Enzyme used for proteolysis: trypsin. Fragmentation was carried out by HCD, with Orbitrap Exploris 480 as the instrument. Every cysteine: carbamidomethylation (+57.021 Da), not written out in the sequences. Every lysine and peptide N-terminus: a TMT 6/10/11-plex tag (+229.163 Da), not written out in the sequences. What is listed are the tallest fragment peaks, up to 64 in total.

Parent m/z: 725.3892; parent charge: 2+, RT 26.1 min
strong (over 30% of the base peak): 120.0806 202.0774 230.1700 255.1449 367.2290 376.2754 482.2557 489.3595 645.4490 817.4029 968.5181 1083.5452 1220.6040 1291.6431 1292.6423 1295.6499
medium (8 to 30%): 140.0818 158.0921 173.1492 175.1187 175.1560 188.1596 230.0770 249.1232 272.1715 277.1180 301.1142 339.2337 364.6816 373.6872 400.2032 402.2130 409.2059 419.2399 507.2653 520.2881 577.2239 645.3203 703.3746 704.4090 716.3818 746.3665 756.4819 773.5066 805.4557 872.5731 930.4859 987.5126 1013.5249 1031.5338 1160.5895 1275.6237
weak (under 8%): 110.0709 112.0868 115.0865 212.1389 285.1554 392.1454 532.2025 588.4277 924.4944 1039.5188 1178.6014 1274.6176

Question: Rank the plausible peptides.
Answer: HDYTALTFPR (0.99)

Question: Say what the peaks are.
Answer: 175.1187 is y1, 272.1715 is y2, 419.2399 is y3, 520.2881 is y4, 704.4090 is y6, 805.4557 is y7, 968.5181 is y8, 1083.5452 is y9, 367.2290 is b1, 482.2557 is b2, 645.3203 is b3, 746.3665 is b4, 817.4029 is b5, 409.2059 is b5 2+, 930.4859 is b6, 1031.5338 is b7, 1178.6014 is b8, 158.0921 is y1-NH3, 255.1449 is y2-NH3, 402.2130 is y3-NH3, 400.2032 is b5-H2O 2+, 1013.5249 is b7-H2O, 507.2653 is b7-H2O 2+, 1160.5895 is b8-H2O, 339.2337 is a1, 716.3818 is prec-H2O 2+, 249.1232 is TF internal, 110.0709 is immonium H, 112.0868 is immonium R-NH3, 120.0806 is immonium F, 230.1700 is whole tag

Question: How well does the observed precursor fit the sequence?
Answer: Taking 725.3880 as the calculated m/z, the error equals +1.6 ppm.